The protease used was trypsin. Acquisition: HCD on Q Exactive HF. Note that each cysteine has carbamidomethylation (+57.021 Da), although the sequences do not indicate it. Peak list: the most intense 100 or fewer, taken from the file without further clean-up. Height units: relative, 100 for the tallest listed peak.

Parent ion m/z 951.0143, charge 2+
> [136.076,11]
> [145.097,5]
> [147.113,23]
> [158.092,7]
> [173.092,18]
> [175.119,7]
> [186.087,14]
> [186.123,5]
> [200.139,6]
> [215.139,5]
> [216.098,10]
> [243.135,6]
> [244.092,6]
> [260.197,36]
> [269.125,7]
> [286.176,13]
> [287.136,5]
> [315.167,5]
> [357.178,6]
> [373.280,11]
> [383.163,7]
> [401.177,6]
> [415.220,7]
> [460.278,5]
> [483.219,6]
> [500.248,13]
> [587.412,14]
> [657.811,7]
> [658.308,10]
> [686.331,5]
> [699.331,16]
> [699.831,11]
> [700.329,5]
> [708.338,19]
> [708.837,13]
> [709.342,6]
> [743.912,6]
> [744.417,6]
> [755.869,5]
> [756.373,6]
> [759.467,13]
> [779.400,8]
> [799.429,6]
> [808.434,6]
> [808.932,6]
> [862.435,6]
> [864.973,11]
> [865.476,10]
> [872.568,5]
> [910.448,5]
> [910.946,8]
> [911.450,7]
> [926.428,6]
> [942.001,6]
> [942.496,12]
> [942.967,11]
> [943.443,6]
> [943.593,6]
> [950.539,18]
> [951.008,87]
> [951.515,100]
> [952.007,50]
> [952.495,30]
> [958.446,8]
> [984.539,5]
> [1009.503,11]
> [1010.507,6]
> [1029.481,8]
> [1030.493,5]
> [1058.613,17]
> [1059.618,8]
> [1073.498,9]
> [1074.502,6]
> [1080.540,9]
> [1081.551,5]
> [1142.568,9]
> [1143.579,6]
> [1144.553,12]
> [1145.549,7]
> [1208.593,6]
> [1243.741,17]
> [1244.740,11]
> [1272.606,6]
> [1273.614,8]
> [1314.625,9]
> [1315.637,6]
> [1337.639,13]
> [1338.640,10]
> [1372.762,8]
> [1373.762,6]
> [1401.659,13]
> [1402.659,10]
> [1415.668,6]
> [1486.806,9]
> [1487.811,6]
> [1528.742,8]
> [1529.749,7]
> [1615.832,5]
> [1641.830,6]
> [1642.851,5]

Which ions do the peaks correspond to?
y2+ = 260.197 | y1+ = 147.113 | b14++ = 708.338 | b2+ = 173.092 | y12+ = 1243.741 | y10+ = 1058.613 | b14-H2O++ = 699.331 | y5+ = 587.412 | b14++ isotope = 708.837 | y7+ = 759.467 | b3+ = 286.176 | parent-NH3++ = 942.496 | b14-H2O++ isotope = 699.831 | y12+ isotope = 1244.740 | y16++ = 864.973 | y3+ = 373.280 | internal-EN-CO = 216.098 | b6+ = 658.308 | y16++ isotope = 865.476 | b11+ = 1142.568 | b13+ = 1314.625 | y14+ = 1486.806 | y13+ = 1372.762 | y10+ isotope = 1059.618 | b9+ = 958.446 | b15+ = 1528.742 | b10+ = 1029.481 | b15+ isotope = 1529.749 | b13++ = 657.811 | b4+ = 415.220 | b13+ isotope = 1315.637 | y14++ = 743.912 | y15++ = 808.434 | internal-EN = 244.092 | internal-LE = 243.135 | y14+ isotope = 1487.811 | b16+ = 1641.830 | y13+ isotope = 1373.762 | b14+ = 1415.668 | b11+ isotope = 1143.579 | y15++ isotope = 808.932 | parent-H2O++ = 942.001 | y15-H2O++ = 799.429 | b15-NH3++ = 756.373 | internal-LEN = 357.178 | b14++ 2nd isotope = 709.342 | y14++ isotope = 744.417 | y9+ = 943.593 | y15+ = 1615.832 | a2+ = 145.097 | b15-H2O++ = 755.869 | b14-H2O++ 2nd isotope = 700.329 | b10+ isotope = 1030.493 | internal-GK = 186.123 | internal-TL = 215.139 | internal-EGK = 315.167

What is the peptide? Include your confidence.
#1 TALENEGKDALGDTLIIK (secure)
Probably co-isolated: NATNVEQAFM[Oxidation]TM[Oxidation]AAEIK, charge 2, m/z 950.94; its peaks: b2+ = 186.087 | b3+ = 287.136 | b4+ = 401.177 | y4+ = 460.278 | b5+ = 500.248 | y7+ = 779.400 | y8+ = 926.428 | y9+ = 1073.498